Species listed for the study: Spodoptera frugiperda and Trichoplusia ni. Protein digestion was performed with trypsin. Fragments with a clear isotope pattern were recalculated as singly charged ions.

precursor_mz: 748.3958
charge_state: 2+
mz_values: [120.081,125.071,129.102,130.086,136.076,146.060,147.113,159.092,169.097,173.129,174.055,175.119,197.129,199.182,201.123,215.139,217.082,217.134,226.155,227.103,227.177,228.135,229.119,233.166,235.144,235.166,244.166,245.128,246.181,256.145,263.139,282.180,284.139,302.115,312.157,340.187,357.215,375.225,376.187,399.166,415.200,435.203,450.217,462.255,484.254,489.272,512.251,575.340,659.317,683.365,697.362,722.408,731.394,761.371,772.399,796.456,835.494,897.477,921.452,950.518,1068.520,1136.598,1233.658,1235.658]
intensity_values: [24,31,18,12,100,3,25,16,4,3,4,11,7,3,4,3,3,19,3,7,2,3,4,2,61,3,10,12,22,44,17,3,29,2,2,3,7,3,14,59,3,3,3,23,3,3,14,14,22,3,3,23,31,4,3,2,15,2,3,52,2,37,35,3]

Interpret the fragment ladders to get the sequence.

At charge 2+, a precursor m/z of 748.3958 gives a neutral mass of 1494.777 Da.

The y series goes from the C-terminus, and its starting value is water plus a proton (19.018):
y1 147.113: +128.095 = K
y2 246.181: +99.068 = V
y3 375.225: +129.044 = E
y4 462.255: +87.030 = S
y5 575.340: +113.085 = L/I
y6 722.408: +147.068 = F
y7 835.494: +113.086 = L/I
y8 950.518: +115.024 = D
y9 1136.598: +186.080 = W
y10 1233.658: +97.060 = P
Final y -> MH+: 262.13 = a gap that may be V + Y (this step gives no order)

For the b series, read from the N-terminus and start from a proton (1.007):
b2 263.139: +262.132 = a gap that may be V + Y (this step gives no order)
b? 921.452: +658.313 = a gap, not read here

These steps get as far as (262.132 Da)PWDLFLSEVK, leaving the gaps open. I and L are not distinguished.

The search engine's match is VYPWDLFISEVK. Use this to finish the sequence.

262.132 = VY (calculated 262.132)
The peptide's calculated mass is 1494.776 Da.

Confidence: almost certain, 99%
Peaks accounted for: 120.081 (immonium F); 129.102 (y(1)-H2O); 130.086 (y(1)-NH3); 136.076 (immonium Y); 147.113 (y(1)); 159.092 (immonium W); 173.129 (int. IS-CO); 201.123 (int. IS); 217.082 (int. SE); 229.119 (int. DL); 235.144 (a(2)); 245.128 (b(2)-H2O); 246.181 (y(2)); 256.145 (int. PW-CO); 263.139 (b(2)); 284.139 (int. PW); 302.115 (int. WD); 357.215 (y(3)-H2O); 375.225 (y(3)); 376.187 (int. DLF); 399.166 (int. PWD); 415.200 (int. WDL); 462.255 (y(4)); 489.272 (int. DLFI); 512.251 (int. PWDL); 575.340 (y(5)); 659.317 (int. PWDLF); 722.408 (y(6)); 772.399 (int. PWDLFI); 835.494 (y(7)); 921.452 (b(7)); 950.518 (y(8)); 1136.598 (y(9)); 1233.658 (y(10))